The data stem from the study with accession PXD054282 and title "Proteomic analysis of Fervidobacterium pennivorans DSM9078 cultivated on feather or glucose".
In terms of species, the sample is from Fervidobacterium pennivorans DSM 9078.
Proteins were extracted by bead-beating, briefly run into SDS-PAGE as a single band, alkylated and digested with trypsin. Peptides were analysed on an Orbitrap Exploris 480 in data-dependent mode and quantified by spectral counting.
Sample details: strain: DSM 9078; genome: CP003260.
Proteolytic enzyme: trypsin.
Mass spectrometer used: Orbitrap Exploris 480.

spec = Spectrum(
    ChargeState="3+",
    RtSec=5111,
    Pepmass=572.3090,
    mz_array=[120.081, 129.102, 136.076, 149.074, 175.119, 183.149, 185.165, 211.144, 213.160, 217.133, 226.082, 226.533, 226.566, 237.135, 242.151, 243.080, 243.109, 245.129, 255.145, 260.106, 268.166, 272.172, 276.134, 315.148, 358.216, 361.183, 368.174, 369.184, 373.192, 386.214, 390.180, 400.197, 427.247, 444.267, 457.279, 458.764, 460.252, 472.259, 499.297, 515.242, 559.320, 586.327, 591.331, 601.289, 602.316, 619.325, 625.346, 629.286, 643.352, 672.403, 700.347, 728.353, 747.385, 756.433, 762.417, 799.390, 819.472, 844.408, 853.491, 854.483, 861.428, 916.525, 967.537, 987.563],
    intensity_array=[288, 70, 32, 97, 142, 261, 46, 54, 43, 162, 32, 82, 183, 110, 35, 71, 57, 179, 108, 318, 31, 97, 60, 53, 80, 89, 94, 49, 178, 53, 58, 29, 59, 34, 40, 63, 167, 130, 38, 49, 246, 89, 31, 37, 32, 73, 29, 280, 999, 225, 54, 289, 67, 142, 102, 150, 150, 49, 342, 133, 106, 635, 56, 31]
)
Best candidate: VHMFNVAPFLVVGER, 99%
Modifications: none
Share of listed intensity explained: 40%
Bonds covered: 12 of 14
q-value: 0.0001
Protein match: Methionine synthase (Ferpe_0975, H9UC42)
Location: 317-331
Observed mass: 1713.905 Da
Residues the ladder does not order: V1-H2, G13-E14
Labelled peaks: imm(F) = 120.081, y1 = 175.119, b2 = 237.135, internal VAP = 268.166, b5++ = 315.148, y3 = 361.183, b3 = 368.174, b7++ = 400.197, internal PFLV = 457.279, y8++ = 458.764, y4 = 460.252, b4 = 515.242, y5 = 559.320, a5 = 601.289, b11-H2O++ = 619.325, b5 = 629.286, y6 = 672.403, b6 = 728.353, b7 = 799.390, y7 = 819.472, y8 = 916.525, y9 = 987.563
Another precursor seems to contribute: MQIVFQNPIGSLNPR [z=3] - b2 = 260.106, y2 = 272.172, b3 = 373.192, y3 = 386.214, b4 = 472.259, y4 = 499.297, y5 = 586.327, y6 = 643.352, b6 = 747.385, y7 = 756.433, y8 = 853.491, b7 = 861.428, y9 = 967.537